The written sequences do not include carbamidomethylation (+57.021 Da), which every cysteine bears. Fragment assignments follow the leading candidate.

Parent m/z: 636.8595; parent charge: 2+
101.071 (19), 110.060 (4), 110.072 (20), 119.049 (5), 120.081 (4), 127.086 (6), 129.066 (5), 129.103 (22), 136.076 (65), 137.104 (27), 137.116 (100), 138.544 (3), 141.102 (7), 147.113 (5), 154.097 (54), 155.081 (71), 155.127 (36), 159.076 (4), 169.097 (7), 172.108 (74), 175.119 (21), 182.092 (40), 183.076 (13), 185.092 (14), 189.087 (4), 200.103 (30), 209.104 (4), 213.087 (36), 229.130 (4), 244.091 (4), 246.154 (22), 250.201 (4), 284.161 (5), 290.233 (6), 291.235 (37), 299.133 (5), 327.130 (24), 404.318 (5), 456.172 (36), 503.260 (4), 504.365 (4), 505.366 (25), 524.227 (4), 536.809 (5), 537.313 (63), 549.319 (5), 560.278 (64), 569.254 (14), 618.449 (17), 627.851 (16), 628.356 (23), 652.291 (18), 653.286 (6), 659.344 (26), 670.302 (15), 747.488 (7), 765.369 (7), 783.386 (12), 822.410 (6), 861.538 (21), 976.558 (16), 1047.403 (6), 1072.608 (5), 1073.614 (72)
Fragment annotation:
  155.13 y1 +K[+8.0142]
  291.24 y2 +K[+8.0142]
  404.32 y3 +I
  505.37 y4 +T
  618.45 y5 +I
  747.49 y6 +E
  861.54 y7 +N
  976.56 y8 +D
  1073.61 y9 +P
  537.31 y9^2+
  200.10 b2 +QA
  137.12 y1-18
  182.09 b2-18
  183.08 b2-17
  101.07 a1
  172.11 a2
  627.85 precursor-18^2+
  628.36 precursor-17^2+
  327.13 int PDN
  456.17 int PDNE
  569.25 int PDNEI
  670.30 int PDNEIT
Best hit: QAPDNEITIK[+8.0142]K[+8.0142]
Confidence in the match: 99%
PTMs: a heavy SILAC label on K10 and a heavy SILAC label on K11
Calculated monoisotopic mass: 1271.7056 Da
Error: -0.9 ppm
Intensity explained: 54%
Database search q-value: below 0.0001
Protein: Cell growth-regulating nucleolar protein (LYAR, Q9NX58)
Protein's organism: Homo sapiens

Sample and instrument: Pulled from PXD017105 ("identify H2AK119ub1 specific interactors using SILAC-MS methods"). The sample is from Homo sapiens. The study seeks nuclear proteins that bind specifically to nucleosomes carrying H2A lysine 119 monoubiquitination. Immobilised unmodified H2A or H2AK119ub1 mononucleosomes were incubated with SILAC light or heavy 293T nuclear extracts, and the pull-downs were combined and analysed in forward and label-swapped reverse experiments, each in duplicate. Recorded for this sample: strain: HEK293T; material: nuclear extract pull-down; extract: mononucleosome pull-down, in-gel digest; bait: H2AK119ub1 mononucleosome and unmodified H2A mononucleosome mixed. The proteins had been digested by trypsin. These are HCD spectra acquired on Q Exactive.